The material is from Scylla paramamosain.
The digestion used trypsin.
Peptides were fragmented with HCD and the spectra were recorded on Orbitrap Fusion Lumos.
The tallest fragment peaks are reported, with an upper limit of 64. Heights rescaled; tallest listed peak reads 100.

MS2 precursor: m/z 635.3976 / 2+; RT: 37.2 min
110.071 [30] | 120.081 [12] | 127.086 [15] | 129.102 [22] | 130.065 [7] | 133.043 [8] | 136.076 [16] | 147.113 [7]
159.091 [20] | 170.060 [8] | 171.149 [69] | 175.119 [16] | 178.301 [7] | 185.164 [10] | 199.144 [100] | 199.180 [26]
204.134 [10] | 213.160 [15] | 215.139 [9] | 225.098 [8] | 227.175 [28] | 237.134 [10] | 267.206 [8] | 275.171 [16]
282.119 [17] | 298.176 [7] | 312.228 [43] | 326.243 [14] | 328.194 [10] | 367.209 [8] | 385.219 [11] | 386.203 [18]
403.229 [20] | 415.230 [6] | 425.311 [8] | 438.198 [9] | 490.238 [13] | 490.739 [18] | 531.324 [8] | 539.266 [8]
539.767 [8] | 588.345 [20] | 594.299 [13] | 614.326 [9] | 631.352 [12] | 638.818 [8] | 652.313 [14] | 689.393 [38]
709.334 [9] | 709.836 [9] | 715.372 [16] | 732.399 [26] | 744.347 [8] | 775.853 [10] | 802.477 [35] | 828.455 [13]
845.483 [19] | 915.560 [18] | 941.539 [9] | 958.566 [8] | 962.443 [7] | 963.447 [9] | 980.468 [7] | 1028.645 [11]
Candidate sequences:
- VVILLTGK(+43.01)QAGK: 0.85
Modified residues: carbamylation on K8; Chemical formula: C57H104N16O16; Theoretical neutral mass: 1268.7816 Da; Matched intensity: 44%; Bond coverage: 9 of 11; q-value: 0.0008
Fragment assignments:
mz,ion
129.102,y1-H2O
147.113,y1
171.149,a2
199.144,b2
204.134,y2
275.171,y3
312.228,b3
326.243,internal VIL
385.219,y4-H2O
386.203,y4-NH3
403.229,y4
425.311,b4
614.326,y6-NH3
631.352,y6
715.372,y7-NH3
732.399,y7
828.455,y8-NH3
845.483,y8
941.539,y9-NH3
958.566,y9